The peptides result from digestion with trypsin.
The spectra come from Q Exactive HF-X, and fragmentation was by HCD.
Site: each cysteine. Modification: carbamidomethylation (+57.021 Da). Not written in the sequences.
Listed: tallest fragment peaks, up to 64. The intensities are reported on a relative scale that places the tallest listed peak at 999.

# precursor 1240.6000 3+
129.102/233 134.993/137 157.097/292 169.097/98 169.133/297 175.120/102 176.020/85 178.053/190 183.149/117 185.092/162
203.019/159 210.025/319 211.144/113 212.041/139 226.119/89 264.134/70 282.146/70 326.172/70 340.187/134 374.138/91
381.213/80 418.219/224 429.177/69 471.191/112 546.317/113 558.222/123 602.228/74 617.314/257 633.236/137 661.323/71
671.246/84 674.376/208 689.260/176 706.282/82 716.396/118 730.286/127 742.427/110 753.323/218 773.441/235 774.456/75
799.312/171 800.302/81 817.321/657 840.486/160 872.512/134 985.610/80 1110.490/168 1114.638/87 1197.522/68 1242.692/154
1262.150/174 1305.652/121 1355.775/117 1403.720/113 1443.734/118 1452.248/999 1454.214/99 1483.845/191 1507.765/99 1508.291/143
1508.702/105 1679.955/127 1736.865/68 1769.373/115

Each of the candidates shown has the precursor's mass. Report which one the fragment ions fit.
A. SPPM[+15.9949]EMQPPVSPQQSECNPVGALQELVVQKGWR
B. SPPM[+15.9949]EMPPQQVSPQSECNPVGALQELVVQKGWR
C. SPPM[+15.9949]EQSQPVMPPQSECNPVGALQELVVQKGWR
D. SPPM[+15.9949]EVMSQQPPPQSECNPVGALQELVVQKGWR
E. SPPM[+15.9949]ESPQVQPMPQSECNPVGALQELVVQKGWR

Pick A, SPPM[+15.9949]EMQPPVSPQQSECNPVGALQELVVQKGWR. A count of matched b and y ions gives 26 for A, 19 for B, 18 for C, 18 for D and 18 for E.

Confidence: fairly confident
Fragment assignments: 175.120 y1 +R | 418.219 y3 +GW | 546.317 y4 +K | 674.376 y5 +Q | 773.441 y6 +V | 872.512 y7 +V | 985.610 y8 +L | 1114.638 y9 +E | 1242.692 y10 +Q | 1355.775 y11 +L | 1483.845 y13 +GA | 742.427 y13++ | 1679.955 y15 +PV | 840.486 y15++ | 1262.150 y22++ | 1305.652 y23++ +S | 1403.720 y25++ +PV | 1452.248 y26++ +P | 185.092 b2 +SP | 282.146 b3 +P | 429.177 b4 +M[+15.9949] | 558.222 b5 +E | 689.260 b6 +M | 817.321 b7 +Q | 1110.490 b10 +PPV | 1197.522 b11 +S | 1443.734 y26-NH3++ | 1507.765 y27-NH3++ | 264.134 b3-H2O | 671.246 b6-H2O | 753.323 b7-CH4SO | 799.312 b7-H2O | 800.302 b7-NH3 | 157.097 a2 | 226.119 int QP | 374.138 int PM[+15.9949]E | 381.213 int PPVS | 471.191 int PPM[+15.9949]E | 602.228 int PPM[+15.9949]EM | 633.236 int PM[+15.9949]EMQ | 730.286 int PPM[+15.9949]EMQ